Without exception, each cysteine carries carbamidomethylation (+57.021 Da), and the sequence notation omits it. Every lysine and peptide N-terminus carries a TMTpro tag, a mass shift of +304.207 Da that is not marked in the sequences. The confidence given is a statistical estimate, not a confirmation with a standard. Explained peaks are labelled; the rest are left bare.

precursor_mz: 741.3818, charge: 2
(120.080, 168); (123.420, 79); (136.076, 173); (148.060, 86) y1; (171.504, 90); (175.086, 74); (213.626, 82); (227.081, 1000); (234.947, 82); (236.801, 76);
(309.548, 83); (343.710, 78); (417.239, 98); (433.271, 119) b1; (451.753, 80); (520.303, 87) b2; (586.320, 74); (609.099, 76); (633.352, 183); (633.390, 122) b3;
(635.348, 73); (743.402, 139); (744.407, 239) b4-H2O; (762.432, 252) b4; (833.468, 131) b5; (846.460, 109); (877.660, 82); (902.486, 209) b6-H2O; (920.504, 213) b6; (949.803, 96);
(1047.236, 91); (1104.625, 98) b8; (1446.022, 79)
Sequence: QSLEASLAETE
Conf.: fairly confident
Mods: only the fixed ones
Molecular formula: C56[13C]7H105N13[15N]2O25
Theoretical neutral mass: 1480.7582 Da
Mass error: -6.1 ppm
Explained intensity: 33%
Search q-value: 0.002
Specificity: one end was not made by the enzyme
Residues whose order the peaks leave open: L7-A8, E9-T10

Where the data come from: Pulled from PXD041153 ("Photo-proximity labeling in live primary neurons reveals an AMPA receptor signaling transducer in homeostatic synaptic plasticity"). Sample from Rattus norvegicus. Recorded for this sample: material: primary neurons. Enzyme: trypsin. Acquisition was done on Orbitrap Exploris 480. Charge deconvolution was applied to those fragments whose charge was readable.